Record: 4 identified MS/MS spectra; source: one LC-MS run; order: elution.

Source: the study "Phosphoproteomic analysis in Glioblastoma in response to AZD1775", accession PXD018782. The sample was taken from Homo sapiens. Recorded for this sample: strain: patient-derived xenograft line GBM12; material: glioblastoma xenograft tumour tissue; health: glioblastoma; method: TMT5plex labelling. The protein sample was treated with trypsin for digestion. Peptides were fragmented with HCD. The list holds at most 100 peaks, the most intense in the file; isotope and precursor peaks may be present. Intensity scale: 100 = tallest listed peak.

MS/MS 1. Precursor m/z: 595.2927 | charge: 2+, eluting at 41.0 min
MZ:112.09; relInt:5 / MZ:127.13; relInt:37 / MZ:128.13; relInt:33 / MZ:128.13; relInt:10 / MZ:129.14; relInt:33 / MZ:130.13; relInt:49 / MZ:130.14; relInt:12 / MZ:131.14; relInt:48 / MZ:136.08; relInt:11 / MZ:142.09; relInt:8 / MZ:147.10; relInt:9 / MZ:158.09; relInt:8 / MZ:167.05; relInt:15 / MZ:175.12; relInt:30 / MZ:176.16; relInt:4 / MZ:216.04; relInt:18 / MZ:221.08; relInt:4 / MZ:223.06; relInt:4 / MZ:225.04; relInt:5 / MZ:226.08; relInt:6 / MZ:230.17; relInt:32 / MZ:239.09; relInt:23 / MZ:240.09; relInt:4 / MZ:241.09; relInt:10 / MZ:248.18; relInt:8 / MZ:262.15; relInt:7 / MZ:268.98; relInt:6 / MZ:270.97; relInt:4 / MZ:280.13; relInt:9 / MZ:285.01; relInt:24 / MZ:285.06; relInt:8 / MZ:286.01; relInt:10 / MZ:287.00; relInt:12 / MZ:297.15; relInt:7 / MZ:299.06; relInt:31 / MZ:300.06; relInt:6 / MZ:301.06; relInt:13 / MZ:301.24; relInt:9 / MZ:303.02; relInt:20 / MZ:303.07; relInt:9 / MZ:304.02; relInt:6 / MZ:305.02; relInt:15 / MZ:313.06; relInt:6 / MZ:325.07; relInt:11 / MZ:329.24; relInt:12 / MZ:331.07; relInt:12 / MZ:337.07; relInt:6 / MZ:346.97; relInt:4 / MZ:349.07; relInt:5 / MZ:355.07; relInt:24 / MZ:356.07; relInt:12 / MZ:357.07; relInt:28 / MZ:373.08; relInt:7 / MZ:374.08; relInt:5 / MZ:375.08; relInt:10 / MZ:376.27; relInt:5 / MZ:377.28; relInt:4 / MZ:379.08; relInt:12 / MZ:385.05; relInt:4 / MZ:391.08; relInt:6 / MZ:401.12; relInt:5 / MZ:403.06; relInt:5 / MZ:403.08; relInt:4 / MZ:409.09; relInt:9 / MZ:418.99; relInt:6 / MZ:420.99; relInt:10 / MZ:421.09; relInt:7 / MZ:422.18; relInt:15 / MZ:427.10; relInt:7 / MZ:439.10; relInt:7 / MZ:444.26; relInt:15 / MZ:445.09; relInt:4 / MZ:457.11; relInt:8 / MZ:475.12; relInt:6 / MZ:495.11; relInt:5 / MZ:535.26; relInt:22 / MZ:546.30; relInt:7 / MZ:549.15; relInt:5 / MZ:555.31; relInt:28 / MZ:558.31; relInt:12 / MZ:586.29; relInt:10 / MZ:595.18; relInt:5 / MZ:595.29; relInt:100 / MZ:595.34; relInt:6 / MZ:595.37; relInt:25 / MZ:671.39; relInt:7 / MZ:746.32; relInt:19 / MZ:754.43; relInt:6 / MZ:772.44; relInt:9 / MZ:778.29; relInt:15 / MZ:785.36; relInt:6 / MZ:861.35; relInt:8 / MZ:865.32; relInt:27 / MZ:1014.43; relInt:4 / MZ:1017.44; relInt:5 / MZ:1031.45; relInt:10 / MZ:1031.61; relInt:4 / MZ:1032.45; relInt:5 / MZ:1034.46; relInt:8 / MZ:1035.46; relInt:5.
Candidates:
1. (tmt)-VDNLTY(ph)R - very strong
Elemental formula: C46[13C]4H82N12[15N]O18P; Calculated mass: 1188.5743 Da; Mass error: -2.9 ppm; Order taken from the database: none
Matched peaks: 595.29 is precursor++, 130.13 is tag reporter, 131.14 is tag reporter, 127.13 is tag reporter, 128.13 is tag reporter, 129.14 is tag reporter, 230.17 is whole tag, 175.12 is y1, 746.32 is y5, 216.04 is Imm-Y(ph), 444.26 is b2, 329.24 is b1, 130.14 is tag reporter, 558.31 is b3, 136.08 is Imm-Y, 586.29 is precursor-H2O++, 128.13 is tag reporter, 772.44 is b5, 301.24 is a1, 861.35 is y6, 158.09 is y1-NH3, 671.39 is b4, 546.30 is precursor-H3PO4++, 754.43 is b5-H2O, 112.09 is Imm-R-NH3, 401.12 is y2-NH3

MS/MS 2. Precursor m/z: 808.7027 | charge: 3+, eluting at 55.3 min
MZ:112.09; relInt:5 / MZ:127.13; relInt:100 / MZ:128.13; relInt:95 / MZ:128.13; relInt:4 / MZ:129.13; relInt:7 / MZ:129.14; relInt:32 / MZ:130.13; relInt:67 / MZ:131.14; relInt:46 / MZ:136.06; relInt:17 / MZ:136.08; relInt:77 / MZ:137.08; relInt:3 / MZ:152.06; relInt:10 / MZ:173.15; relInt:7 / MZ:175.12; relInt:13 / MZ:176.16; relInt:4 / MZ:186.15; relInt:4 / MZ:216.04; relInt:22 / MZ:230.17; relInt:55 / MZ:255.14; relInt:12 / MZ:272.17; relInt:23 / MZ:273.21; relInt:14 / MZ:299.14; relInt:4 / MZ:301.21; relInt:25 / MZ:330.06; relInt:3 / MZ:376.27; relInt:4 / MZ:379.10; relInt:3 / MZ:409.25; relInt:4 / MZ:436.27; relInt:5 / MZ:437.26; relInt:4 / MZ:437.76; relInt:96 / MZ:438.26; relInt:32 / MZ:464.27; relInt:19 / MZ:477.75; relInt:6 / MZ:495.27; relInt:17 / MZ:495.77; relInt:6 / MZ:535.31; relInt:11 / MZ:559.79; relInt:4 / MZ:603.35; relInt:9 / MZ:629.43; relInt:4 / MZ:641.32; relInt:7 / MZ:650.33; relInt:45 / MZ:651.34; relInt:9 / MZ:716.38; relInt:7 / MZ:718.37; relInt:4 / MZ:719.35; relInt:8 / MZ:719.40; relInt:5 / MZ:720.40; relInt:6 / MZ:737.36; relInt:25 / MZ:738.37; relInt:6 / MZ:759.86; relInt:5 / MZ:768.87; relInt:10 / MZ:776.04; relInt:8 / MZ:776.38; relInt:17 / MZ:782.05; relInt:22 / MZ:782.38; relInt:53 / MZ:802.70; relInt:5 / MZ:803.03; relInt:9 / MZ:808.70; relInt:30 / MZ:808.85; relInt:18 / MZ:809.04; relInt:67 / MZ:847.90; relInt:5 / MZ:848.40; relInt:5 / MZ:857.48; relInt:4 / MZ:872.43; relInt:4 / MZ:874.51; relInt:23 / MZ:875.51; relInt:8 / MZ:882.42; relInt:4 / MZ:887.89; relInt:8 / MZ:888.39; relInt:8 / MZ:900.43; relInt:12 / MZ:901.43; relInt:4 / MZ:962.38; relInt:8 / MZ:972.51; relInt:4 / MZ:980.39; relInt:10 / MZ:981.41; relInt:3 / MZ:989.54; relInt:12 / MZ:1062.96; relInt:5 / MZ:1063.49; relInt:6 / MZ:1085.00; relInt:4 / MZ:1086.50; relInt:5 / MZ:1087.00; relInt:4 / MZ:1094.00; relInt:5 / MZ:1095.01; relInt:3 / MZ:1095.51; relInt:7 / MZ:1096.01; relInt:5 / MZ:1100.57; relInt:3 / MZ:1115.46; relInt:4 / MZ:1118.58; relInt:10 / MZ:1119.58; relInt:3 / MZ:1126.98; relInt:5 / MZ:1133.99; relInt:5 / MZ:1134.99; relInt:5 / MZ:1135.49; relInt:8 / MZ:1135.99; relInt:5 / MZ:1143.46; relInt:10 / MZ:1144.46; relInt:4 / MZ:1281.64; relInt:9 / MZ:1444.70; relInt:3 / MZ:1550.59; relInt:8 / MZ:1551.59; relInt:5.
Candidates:
1. (tmt)-AYADSY(ph)YYEDGGMK(tmt)PR - strong
Elemental formula: C100[13C]8H157N22[15N]2O35PS; Calculated mass: 2423.0911 Da; Mass error: -2.0 ppm; Source protein: Coiled-coil domain-containing protein 50 (CCDC50, Q8IVM0); Order taken from the database: G12-M13
Matched peaks: 127.13 is tag reporter, 437.76 is y6++, 128.13 is tag reporter, 136.08 is Imm-Y, 809.04 is precursor+++ isotope, 130.13 is tag reporter, 230.17 is whole tag, 131.14 is tag reporter, 650.33 is b4, 438.26 is y6++ isotope, 129.14 is tag reporter, 808.70 is precursor+++, 301.21 is b1, 737.36 is b5, 272.17 is y2, 874.51 is y6, 216.04 is Imm-Y(ph), 464.27 is b2, 776.38 is precursor-H3PO4+++ isotope, 495.27 is y7++, 273.21 is a1, 175.12 is y1, 255.14 is y2-NH3, 989.54 is y7, 535.31 is b3, 980.39 is b6, 1143.46 is b7, 1118.58 is y8, 803.03 is precursor-NH3+++, 651.34 is b4 isotope, 1281.64 is y9, 603.35 is int. GGMK(tmt), 875.51 is y6 isotope, 888.39 is y12++ isotope, 887.89 is y12++, 776.04 is precursor-H3PO4+++, 719.35 is b5-H2O, 962.38 is b6-H2O, 1550.59 is b10, 641.32 is y9++, 129.13 is tag reporter, 738.37 is b5 isotope, 495.77 is y7++ isotope, 436.27 is a2, 802.70 is precursor-H2O+++, 112.09 is Imm-R-NH3, 1551.59 is b10 isotope, 128.13 is tag reporter, 972.51 is y7-NH3, 857.48 is y6-NH3, 409.25 is y5++, 1115.46 is a7, 559.79 is y8++, 1144.46 is b7 isotope, 629.43 is y3, 1100.57 is y8-H2O, 137.08 is Imm-Y isotope, 1119.58 is y8 isotope, 1444.70 is y10

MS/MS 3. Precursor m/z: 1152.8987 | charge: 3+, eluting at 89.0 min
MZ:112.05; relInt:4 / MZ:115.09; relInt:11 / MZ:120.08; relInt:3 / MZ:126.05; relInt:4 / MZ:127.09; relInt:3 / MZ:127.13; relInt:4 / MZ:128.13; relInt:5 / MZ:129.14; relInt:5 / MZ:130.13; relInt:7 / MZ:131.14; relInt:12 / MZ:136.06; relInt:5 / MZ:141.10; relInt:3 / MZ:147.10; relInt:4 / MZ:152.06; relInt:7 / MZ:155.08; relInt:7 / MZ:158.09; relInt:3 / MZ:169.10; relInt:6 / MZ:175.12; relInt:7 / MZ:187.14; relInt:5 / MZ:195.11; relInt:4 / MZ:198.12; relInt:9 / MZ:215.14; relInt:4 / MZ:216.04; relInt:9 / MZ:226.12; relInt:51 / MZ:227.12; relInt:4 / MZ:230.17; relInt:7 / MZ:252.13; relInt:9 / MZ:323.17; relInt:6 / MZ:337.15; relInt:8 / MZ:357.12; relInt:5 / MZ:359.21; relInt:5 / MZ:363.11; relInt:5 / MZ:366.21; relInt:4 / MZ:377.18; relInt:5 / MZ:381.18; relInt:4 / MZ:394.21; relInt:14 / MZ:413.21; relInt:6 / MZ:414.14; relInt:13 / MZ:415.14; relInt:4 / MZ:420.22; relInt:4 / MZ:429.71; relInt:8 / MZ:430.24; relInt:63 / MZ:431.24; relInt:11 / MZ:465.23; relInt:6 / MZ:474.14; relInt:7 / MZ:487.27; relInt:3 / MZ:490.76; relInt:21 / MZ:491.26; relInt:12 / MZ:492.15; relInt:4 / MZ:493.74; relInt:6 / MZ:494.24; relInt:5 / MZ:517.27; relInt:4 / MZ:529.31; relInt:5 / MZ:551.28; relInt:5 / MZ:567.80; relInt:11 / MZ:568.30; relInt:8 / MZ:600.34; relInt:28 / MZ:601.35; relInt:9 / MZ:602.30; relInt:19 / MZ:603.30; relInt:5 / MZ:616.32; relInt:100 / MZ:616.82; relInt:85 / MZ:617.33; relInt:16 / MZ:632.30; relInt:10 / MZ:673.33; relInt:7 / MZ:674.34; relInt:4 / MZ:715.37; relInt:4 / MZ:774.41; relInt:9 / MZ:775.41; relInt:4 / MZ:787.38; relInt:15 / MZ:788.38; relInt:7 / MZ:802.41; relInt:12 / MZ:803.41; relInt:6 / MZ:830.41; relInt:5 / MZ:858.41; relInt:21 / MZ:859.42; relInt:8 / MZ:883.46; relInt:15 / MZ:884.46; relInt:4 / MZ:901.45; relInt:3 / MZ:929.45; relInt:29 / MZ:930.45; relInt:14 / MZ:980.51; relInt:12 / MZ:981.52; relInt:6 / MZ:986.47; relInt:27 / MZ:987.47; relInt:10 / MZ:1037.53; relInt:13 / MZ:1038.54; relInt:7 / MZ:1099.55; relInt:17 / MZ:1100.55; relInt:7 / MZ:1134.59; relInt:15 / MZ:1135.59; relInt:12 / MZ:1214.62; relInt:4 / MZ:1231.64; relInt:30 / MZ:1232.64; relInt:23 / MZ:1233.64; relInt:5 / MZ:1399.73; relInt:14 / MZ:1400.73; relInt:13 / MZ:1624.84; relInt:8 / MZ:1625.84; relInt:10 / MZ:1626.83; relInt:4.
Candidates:
1. (tmt)-EQDANAAGLY(ph)FTLEPQPAPPGPPADAVPTGR - strong
2. (tmt)-EQDANAAGLYFT(ph)LEPQPAPPGPPADAVPTGR - very weak
The peaks do not settle the modification site.
Elemental formula: C148[13C]4H232N38[15N]O51P; Calculated mass: 3455.6602 Da; Mass error: +4.1 ppm; Source protein: Sterile alpha motif domain-containing protein 5 (SAMD5, Q5TGI4); Order taken from the database: Y10-E14, P15-Q16, P17-A18, P23-A24, P28-G30
Matched peaks, taking the likeliest candidate: 616.32 is y13++, 616.82 is y13++ isotope, 430.24 is y4, 226.12 is int. PQ, 1231.64 is y13, 929.45 is b7, 600.34 is y6, 986.47 is b8, 1232.64 is y13 isotope, 490.76 is y10++, 858.41 is b6, 602.30 is b3, 1099.55 is b9, 617.33 is y13++ 2nd isotope, 787.38 is b5, 883.46 is y9, 1134.59 is y12, 1399.73 is y15, 930.45 is b7 isotope, 394.21 is int. PQPA, 414.14 is int. GLY(ph), 1037.53 is y11, 1400.73 is y15 isotope, 131.14 is tag reporter, 491.26 is int. PQPAP, 1135.59 is y12 isotope, 980.51 is y10, 431.24 is y4 isotope, 567.80 is y12++, 987.47 is b8 isotope, 1625.84 is y17 isotope, 216.04 is Imm-Y(ph), 252.13 is int. PPG, 198.12 is int. PQ-CO, 601.35 is y6 isotope, 1624.84 is y17, 568.30 is y12++ isotope, 859.42 is b6 isotope, 1038.54 is y11 isotope, 1100.55 is b9 isotope, 130.13 is tag reporter, 673.33 is b4, 788.38 is b5 isotope, 175.12 is y1, 474.14 is int. Y(ph)FT-H2O, 230.17 is whole tag, 155.08 is int. PG, 413.21 is y4-NH3, 169.10 is int. PA, 323.17 is int. PQP, 981.52 is y10 isotope, 830.41 is a6, 129.14 is tag reporter, 128.13 is tag reporter, 551.28 is int. PPADAV, 1233.64 is y13 2nd isotope, 359.21 is b1, 529.31 is y5, 357.12 is int. LY(ph), 187.14 is int. TL-CO, 603.30 is b3 isotope, 381.18 is int. PPAD, 127.13 is tag reporter, 227.12 is int. PQ isotope, 215.14 is int. TL, 884.46 is y9 isotope, 715.37 is y7, 517.27 is int. PAPPGP, 1214.62 is y13-NH3, 420.22 is int. PAPPG, 415.14 is int. GLY(ph) isotope, 492.15 is int. Y(ph)FT, 195.11 is int. PP, 674.34 is b4 isotope, 141.10 is int. PA-CO, 901.45 is a7, 127.09 is int. PG-CO, 158.09 is y1-NH3, 487.27 is b2, 120.08 is Imm-F

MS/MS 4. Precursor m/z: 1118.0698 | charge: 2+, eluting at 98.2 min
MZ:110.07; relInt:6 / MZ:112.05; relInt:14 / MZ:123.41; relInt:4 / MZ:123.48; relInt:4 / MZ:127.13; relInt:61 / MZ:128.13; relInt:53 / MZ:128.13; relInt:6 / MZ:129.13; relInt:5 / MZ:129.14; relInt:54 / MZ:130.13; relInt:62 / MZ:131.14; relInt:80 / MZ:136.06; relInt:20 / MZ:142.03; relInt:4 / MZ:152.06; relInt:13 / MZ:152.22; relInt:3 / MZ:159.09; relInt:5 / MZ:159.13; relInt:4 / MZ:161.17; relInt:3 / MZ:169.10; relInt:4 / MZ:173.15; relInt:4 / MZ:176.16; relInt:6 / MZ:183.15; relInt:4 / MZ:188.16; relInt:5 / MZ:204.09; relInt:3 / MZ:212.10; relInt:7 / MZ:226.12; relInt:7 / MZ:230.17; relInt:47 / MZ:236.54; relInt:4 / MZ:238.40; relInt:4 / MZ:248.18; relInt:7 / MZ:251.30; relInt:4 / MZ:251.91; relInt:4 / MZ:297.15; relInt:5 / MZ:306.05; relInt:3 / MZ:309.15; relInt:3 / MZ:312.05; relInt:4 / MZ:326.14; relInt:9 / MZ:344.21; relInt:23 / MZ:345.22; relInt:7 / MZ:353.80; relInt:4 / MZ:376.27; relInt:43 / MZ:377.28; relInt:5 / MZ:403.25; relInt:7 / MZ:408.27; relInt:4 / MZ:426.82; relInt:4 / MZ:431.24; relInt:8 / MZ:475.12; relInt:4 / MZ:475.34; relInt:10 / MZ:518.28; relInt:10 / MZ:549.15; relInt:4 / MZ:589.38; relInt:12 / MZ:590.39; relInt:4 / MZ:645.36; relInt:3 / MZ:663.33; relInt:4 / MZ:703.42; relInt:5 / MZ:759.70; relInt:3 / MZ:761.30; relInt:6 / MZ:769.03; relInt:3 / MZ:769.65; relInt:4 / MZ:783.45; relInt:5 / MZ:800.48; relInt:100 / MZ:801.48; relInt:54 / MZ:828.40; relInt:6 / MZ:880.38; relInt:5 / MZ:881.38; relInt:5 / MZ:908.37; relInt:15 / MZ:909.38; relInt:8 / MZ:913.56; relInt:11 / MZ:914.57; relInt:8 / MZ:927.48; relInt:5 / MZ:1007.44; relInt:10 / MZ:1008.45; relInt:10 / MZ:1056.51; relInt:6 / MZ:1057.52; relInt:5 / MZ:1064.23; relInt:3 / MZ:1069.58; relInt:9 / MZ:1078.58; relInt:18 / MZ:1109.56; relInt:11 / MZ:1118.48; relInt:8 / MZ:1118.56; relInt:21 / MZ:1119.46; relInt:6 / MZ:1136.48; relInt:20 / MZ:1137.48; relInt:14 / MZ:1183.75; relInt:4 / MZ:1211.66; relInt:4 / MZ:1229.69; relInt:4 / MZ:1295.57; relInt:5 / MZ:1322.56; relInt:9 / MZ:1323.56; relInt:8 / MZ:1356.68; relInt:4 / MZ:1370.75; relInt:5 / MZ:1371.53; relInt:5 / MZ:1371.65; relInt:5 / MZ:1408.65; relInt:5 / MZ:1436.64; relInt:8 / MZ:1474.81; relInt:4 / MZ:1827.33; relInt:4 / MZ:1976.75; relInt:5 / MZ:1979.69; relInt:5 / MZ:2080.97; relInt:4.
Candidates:
1. (tmt)-NSSY(ph)FVEWIPNNVK(tmt) - very strong
Elemental formula: C95[13C]8H154N21[15N]2O30P; Calculated mass: 2234.1179 Da; Mass error: +3.2 ppm; Order taken from the database: none
Matched peaks: 800.48 is y5, 131.14 is tag reporter, 130.13 is tag reporter, 127.13 is tag reporter, 129.14 is tag reporter, 801.48 is y5 isotope, 128.13 is tag reporter, 230.17 is whole tag, 376.27 is y1, 344.21 is b1, 1136.48 is b7, 908.37 is b5, 1137.48 is b7 isotope, 589.38 is y3, 913.56 is y6, 475.34 is y2, 518.28 is b3, 1008.45 is b6 isotope, 1007.44 is b6, 326.14 is int. PNN, 1322.56 is b8, 431.24 is b2, 1323.56 is b8 isotope, 909.38 is b5 isotope, 914.57 is y6 isotope, 212.10 is int. PN, 403.25 is a2, 345.22 is b1 isotope, 128.13 is tag reporter, 761.30 is b4, 703.42 is y4, 880.38 is a5, 783.45 is y5-NH3, 129.13 is tag reporter, 881.38 is a5 isotope, 377.28 is y1 isotope, 159.09 is Imm-W, 590.39 is y3 isotope, 1474.81 is y10, 1211.66 is y8-NH3